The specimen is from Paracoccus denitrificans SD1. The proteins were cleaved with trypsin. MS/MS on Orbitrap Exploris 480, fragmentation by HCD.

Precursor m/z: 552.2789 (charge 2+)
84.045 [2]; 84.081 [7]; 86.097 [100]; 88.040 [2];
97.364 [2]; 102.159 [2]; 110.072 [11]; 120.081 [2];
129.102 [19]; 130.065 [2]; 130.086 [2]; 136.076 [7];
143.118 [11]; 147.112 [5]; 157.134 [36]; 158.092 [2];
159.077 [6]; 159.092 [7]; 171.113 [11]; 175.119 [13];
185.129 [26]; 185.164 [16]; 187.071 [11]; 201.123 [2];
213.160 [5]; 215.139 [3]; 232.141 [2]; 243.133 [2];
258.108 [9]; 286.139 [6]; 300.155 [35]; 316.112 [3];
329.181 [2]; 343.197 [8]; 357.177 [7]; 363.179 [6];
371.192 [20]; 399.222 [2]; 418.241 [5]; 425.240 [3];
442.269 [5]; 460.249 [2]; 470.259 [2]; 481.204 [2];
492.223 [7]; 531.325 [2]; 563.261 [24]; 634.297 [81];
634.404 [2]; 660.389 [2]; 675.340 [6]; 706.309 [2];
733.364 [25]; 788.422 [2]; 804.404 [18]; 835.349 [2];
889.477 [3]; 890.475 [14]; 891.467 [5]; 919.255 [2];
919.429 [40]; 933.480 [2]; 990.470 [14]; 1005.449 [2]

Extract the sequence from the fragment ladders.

For precursor m/z 552.2789 and charge 2+: neutral mass 1102.543 Da.

From a start of water plus a proton (19.018), the y ions read from the C-terminal end:
y1 175.119: +156.101 = R
y2 232.141: +57.022 = G
y3 363.179: +131.038 = M
y4 492.223: +129.044 = E
y5 563.261: +71.038 = A
y6 634.297: +71.036 = A
y7 733.364: +99.067 = V
y8 804.404: +71.040 = A
y9 919.429: +115.025 = D
y10 990.470: +71.041 = A
From the final y ion to the full peptide (MH+): 113.08 = L/I

In the b series, reading runs from the N-terminus and begins at a proton (1.007):
b2 185.129: +184.122 = perhaps A + L/I (order unknown)
b3 300.155: +115.026 = D
b4 371.192: +71.037 = A
b5 470.259: +99.067 = V

The peptide comes out as LADAVAAEMGR, calculated mass 1102.544 Da. Telling L from I takes more than these masses.

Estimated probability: 99%
Ion assignments:
y1	175.119
y2	232.141
y3	363.179
y4	492.223
y5	563.261
y6	634.297
y7	733.364
y8	804.404
y9	919.429
y10	990.470
b2	185.129
b3	300.155
b4	371.192
b5	470.259
y1-NH3	158.092
a2	157.134
a4	343.197
a5	442.269
internal AV-CO	143.118
internal AD-CO	159.077
internal AV	171.113
internal AD	187.071
internal ADA	258.108
internal DAV	286.139
internal ADAV	357.177
imm. E-H2O	84.045
imm. L/I	86.097
imm. D	88.040
Likely interfering peptide: VLTEQLGVSR [z=2] - b2 213.160, y4 418.241, y5 531.325, y7 788.422, y8 889.477